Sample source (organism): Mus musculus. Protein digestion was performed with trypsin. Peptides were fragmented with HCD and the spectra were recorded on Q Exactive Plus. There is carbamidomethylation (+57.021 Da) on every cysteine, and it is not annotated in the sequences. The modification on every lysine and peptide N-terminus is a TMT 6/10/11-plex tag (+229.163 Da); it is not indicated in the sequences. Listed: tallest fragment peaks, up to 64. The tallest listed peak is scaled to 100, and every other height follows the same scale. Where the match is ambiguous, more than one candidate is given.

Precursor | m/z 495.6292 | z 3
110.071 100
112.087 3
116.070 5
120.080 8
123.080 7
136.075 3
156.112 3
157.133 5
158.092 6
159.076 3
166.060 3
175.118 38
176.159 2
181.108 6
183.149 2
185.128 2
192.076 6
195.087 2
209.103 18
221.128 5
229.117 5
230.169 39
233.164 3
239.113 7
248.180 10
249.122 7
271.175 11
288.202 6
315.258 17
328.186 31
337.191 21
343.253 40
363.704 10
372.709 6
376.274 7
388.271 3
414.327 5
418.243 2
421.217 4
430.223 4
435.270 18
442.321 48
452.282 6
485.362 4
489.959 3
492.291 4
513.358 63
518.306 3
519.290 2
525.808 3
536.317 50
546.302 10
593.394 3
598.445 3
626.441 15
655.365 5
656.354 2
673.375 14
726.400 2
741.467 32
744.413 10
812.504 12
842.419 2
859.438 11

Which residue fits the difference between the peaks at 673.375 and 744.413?
The step is 71.038; alanine (A) has residue mass 71.037 and matches it.

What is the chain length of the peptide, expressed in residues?
Residues: 11.

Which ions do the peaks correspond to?
110.071 -> H immonium; 112.087 -> R-NH3 immonium; 120.080 -> F immonium; 157.133 -> int(AL-CO); 158.092 -> y1-NH3; 175.118 -> y1; 181.108 -> int(AH-CO); 185.128 -> int(AL); 209.103 -> int(AH); 221.128 -> int(TF-CO); 229.117 -> int(LN(+0.98)); 230.169 -> tag ion; 239.113 -> int(HT); 249.122 -> int(TF); 271.175 -> y2-NH3; 288.202 -> y2; 315.258 -> a1; 328.186 -> y5-H2O^2; 337.191 -> y5^2; 343.253 -> b1; 363.704 -> y6-H2O^2; 372.709 -> y6^2; 414.327 -> a2; 418.243 -> y3-NH3; 421.217 -> y7-H2O^2; 430.223 -> y7^2; 435.270 -> y3; 442.321 -> b2; 485.362 -> a3; 513.358 -> b3; 518.306 -> y4-H2O; 519.290 -> y4-NH3; 525.808 -> b8^2; 536.317 -> y4; 598.445 -> a4; 626.441 -> b4; 655.365 -> y5-H2O; 656.354 -> y5-NH3; 673.375 -> y5; 726.400 -> y6-H2O; 741.467 -> b5; 744.413 -> y6; 812.504 -> b6; 842.419 -> y7-NH3; 859.438 -> y7

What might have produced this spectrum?
IVALN(+0.98)AHTFLR
Conf.: 0.99

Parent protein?
RNA 2'-O-methyltransferase FBLL1 (Fbll1, Q80WS3), residues 239 to 249 (shared; other genes: 1).

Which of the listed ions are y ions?
y1, y2, y3, y4, y5, y6 and y7.

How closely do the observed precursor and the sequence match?
Calculation gives m/z 495.6311, hence an error of -3.8 ppm.